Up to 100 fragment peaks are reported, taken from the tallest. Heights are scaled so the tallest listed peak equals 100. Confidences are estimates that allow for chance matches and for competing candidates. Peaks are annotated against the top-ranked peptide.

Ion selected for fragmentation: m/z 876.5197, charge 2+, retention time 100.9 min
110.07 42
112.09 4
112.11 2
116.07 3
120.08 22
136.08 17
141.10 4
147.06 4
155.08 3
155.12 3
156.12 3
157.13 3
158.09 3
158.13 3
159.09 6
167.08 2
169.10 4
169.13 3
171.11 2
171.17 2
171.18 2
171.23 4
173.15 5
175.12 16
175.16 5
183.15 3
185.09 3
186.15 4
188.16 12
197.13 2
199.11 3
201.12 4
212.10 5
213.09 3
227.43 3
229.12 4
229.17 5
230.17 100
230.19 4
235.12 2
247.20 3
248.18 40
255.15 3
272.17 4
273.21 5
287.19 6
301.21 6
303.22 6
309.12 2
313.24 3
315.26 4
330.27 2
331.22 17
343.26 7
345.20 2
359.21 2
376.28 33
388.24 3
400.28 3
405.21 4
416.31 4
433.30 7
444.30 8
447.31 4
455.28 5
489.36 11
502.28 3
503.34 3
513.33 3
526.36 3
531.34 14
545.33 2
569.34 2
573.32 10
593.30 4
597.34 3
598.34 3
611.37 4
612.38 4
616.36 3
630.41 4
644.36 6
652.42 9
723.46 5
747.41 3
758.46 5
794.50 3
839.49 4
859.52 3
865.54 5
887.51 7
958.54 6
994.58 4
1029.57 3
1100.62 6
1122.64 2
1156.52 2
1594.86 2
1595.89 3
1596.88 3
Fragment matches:
y1: 376.28
y2: 489.36
y3: 652.42
y4: 723.46
y5: 794.50
y6: 865.54
y7: 994.58
y8: 1122.64
b1: 331.22
b2: 444.30
b3: 531.34
b4: 630.41
b5: 758.46
b6: 887.51
b7: 958.54
b8: 1029.57
b9: 1100.62
b3-H2O: 513.33
a1: 303.22
a2: 416.31
a3: 503.34
a6: 859.52
immonium Y: 136.08
whole tag: 230.17
Shortlist:
1. [+229.1629]-TLSVQEAAAYLK[+229.1629] | 99%
Theoretical neutral mass: 1751.0235 Da
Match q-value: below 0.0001
From protein: Inner nuclear membrane protein Man1 (LEMD3, Q9Y2U8)
Organism: Homo sapiens
Order taken from the database: none

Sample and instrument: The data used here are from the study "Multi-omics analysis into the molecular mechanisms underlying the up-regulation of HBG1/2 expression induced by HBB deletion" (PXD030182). Origin (species): Homo sapiens. Experimental condition: strain: HUDEP2; material: cells; mixed conditions: wild type and HBB knockout. Protease for the digest: trypsin. How were the spectra acquired? On LTQ Orbitrap, using HCD.